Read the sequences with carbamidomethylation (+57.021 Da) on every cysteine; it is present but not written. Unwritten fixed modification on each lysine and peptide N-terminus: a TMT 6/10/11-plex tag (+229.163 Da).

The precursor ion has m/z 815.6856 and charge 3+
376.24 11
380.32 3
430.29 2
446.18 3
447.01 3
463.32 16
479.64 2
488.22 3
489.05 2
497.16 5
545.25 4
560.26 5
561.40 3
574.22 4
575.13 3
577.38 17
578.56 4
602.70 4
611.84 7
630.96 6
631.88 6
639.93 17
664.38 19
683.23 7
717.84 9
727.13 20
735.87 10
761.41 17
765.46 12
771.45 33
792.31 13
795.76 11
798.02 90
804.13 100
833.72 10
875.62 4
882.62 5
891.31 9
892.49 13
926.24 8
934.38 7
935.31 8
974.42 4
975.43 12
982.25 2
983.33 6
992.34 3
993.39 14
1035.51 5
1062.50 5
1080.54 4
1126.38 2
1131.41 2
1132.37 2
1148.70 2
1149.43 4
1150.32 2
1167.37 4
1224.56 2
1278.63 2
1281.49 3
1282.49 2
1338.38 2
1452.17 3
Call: M(+15.99)S(+79.97)GGSTM(+15.99)SSGGGNTNNSNSK
Certainty: possible, 55%
Other possibilities: M(+15.99)SGGS(+79.97)TM(+15.99)SSGGGNTNNSNSK - unlikely, 35%
The doubt is over which residue is modified.
Protein's organism: Homo sapiens
Precursor neutral mass: 2444.035 Da
Matched peaks, assuming the first: 376.24: y1 | 463.32: y2 | 560.26: b4-H3PO4 | 577.38: y3 | 578.56: y3 M+1 | 630.96: y11-H2O++ | 639.93: y11++ | 664.38: y4 | 717.84: b13-H2O++ or y13-H2O++ | 727.13: y13++ or b13++ | 761.41: y5-NH3 | 891.31: b16++ | 892.49: y6 | 935.31: b17++ | 975.43: b7-H2O or y7-H2O | 993.39: b7 | 1062.50: b8-H2O | 1080.54: b8 | 1126.38: b10-H3PO4 | 1149.43: b9-H2O | 1150.32: b9-H2O M+1 | 1167.37: b9 | 1224.56: b10 | 1278.63: y11 | 1281.49: b11 | 1282.49: b11 M+1 | 1338.38: b12

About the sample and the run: Organism of origin: Homo sapiens. Conditions of this sample: strain: ALL-5 primary acute lymphoblastic leukemia cells; material: cells (G1 phase, elutriated); health: acute lymphoblastic leukemia; medium: Iscove's Modified Dulbecco's Medium with supplements; extract: phosphopeptide enriched (TiO2 and Fe-NTA). Enzyme used for proteolysis: trypsin. Instrument of acquisition: Orbitrap Fusion Lumos. Low-resolution MS/MS; allow 0.5 m/z on fragment masses.